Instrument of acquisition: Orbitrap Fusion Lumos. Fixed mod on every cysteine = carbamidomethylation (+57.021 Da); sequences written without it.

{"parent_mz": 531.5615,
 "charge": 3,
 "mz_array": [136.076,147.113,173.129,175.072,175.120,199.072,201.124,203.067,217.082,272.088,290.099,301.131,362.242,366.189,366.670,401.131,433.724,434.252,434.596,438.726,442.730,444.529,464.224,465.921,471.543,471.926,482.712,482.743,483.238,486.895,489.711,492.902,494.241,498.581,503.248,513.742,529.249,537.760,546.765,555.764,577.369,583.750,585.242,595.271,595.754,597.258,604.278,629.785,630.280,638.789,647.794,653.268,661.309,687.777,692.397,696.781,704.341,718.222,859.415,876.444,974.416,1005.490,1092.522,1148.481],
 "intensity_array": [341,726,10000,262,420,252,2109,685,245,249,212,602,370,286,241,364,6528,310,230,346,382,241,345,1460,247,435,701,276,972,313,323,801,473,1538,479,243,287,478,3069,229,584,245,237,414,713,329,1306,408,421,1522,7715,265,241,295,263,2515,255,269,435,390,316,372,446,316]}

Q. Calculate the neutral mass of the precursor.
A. 1591.663 Da [(m/z − 1.00728) × 3].

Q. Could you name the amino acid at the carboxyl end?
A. Lysine, K.

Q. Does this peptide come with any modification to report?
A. Modified: yes (phosphorylation on S7).

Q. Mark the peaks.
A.
173.129  a2
647.794  y12-H3PO4(2+)
546.765  y10-H3PO4(2+)
696.781  y12(2+)
201.124  b2
604.278  y11-H3PO4(2+)
147.113  y1
595.754  y10(2+)
203.067  int. SD
577.369  y5
503.248  y9-H3PO4(2+)
1092.522  y10-H3PO4
876.444  y8-H3PO4
1005.490  y9-H3PO4
362.242  y3
438.726  y8-H3PO4(2+)
974.416  y8
687.777  y12-H2O(2+)
653.268  y11(2+)
692.397  y6
175.072  int. SD-CO
704.341  y13-H3PO4(2+)
199.072  int. SE-H2O
272.088  int. SDS-H2O
217.082  int. SE
290.099  int. SDS

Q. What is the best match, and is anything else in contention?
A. SLSDSES[+79.9663]DDSKSKK
P(correct): 98%

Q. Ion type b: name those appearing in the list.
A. b2.

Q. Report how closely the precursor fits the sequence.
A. The deviation from the calculated m/z of 531.5611 is +0.8 ppm.

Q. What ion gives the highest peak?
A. Assignment for m/z 173.129: a2, i.e. the first 2 residues (SL), charge 1+, minus CO.